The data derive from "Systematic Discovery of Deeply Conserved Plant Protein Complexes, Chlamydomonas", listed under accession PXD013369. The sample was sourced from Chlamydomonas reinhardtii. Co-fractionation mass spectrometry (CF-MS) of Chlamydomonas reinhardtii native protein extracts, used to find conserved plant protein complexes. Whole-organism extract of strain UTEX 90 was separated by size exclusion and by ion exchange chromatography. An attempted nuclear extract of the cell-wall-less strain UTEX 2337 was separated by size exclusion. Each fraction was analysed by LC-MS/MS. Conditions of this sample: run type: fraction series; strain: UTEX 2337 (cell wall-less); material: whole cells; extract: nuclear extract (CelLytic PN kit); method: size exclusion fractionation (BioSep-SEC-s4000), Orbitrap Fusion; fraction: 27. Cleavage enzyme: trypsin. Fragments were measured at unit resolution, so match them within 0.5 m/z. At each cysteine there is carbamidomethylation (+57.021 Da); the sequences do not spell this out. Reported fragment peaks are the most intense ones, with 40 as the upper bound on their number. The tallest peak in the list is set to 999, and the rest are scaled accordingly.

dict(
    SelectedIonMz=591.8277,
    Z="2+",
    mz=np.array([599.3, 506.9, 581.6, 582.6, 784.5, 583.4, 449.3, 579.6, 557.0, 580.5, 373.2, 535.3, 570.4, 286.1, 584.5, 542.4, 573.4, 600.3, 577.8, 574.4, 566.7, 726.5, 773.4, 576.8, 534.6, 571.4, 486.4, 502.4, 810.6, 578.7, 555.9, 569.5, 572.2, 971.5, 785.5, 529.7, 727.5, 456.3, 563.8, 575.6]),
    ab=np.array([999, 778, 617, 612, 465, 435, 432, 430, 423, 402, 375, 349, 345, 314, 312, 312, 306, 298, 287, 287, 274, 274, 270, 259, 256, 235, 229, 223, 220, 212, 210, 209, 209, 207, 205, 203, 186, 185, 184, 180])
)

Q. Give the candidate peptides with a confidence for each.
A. VADLGKPEPTR
Probability: 99%
Next best: none

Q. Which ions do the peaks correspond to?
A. 286.1 b3 | 373.2 y3 | 449.3 y8^2+ | 456.3 b5 | 506.9 y9^2+ | 542.4 y10^2+ | 599.3 y5 | 600.3 y5 13C | 784.5 y7 | 785.5 y7 13C | 810.6 b8

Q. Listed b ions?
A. b3, b5 and b8.

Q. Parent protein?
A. TOG domain-containing protein (CHLRE_03g149800v5, A0A2K3DVM6), residues 824 to 834.